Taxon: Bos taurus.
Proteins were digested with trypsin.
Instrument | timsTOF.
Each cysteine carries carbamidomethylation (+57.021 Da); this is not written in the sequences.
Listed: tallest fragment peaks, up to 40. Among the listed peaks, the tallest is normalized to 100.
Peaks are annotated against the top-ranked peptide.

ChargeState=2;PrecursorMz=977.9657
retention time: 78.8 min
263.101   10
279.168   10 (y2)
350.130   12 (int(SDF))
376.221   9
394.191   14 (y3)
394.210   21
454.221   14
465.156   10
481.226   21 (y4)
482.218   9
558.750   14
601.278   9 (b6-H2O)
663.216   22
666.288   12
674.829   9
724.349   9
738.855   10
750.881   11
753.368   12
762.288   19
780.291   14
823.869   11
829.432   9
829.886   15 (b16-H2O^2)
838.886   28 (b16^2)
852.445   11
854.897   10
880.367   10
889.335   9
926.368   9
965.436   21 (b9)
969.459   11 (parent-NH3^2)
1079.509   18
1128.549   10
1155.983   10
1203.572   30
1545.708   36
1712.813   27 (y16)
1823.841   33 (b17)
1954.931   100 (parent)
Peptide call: LETTSSAQFSHSVVSDFL (confidence 0.90)
PTMs: none
Precursor mass error: -7.7 ppm
Bonds covered: 6 of 17
Protein match: Alpha-galactosidase (GLA, E1B725)
Residues: 422-439
Observed mass: 1953.917 Da
Order not shown by the fragments: L1-E2, T3-F9, S10-V14